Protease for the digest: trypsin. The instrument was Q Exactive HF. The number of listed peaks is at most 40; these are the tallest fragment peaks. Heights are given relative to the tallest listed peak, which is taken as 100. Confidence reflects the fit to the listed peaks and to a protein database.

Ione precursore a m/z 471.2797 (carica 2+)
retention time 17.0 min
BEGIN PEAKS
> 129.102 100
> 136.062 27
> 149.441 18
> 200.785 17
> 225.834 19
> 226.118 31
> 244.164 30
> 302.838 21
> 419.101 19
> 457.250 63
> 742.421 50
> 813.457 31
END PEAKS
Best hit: KAATIPQGR (prob. 0.90)
Monoisotopic mass: 940.5454 Da; Share of listed intensity explained: 34%; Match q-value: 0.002; Protein match: Peptidase S53 domain-containing protein (PROFUN_00982, A0A2P6N4C6); Protein positions: 508-516; Species: Planoprotostelium fungivorum; Measured neutral mass: 940.545 Da; Specificity: one end was not made by the enzyme; Residues whose order the peaks leave open: A3-I5, P6-R9
Assignments:
m/z 457.250: y4
m/z 742.421: y7
m/z 813.457: y8